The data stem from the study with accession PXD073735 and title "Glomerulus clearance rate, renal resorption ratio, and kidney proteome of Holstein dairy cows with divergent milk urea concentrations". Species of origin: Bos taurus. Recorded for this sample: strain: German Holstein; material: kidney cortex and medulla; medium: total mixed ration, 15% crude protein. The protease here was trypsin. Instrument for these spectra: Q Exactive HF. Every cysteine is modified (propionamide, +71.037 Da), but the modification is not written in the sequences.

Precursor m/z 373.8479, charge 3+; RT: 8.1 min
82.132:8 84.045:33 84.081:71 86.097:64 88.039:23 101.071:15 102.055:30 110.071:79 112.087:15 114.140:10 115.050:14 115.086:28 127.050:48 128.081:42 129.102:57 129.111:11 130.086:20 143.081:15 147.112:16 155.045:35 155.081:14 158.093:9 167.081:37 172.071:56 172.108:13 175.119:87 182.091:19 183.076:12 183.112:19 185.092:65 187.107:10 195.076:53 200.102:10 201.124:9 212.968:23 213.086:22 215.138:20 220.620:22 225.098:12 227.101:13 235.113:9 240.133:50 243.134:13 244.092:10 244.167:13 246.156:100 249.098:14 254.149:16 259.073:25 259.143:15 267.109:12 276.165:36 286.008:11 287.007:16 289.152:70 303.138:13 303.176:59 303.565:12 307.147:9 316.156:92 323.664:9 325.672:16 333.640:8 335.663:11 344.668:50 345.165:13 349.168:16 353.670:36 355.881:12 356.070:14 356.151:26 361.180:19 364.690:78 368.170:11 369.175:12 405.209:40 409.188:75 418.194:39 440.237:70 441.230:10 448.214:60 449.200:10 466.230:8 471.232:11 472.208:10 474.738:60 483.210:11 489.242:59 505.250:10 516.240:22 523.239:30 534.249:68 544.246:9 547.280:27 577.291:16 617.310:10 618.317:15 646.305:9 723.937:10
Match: GNLEEHHQR
Confidence in the match: near certain
Modifications: none
Theoretical neutral mass: 1118.5217 Da
Error: +0.1 ppm
Share of listed intensity explained: 35%
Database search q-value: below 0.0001
Protein match: Complex I intermediate-associated protein 30, mitochondrial (NDUFAF1, E1BAZ2)
Position in protein: 164-172
What each peak is: 84.045 imm E-H2O, 86.097 imm L/I, 101.071 imm Q, 102.055 imm E, 110.071 imm H, 112.087 imm R-NH3, 155.045 b2-NH3, 158.093 y1-NH3, 172.071 b2, 175.119 y1, 220.620 y3++, 289.152 y4++, 303.176 y2, 344.668 y5-H2O++, 345.165 y5-NH3++, 353.670 y5++, 368.170 p-NH3+++, 409.188 b7++, 418.194 y6++, 440.237 y3, 466.230 y7-NH3++, 474.738 y7++, 523.239 y8-NH3++, 577.291 y4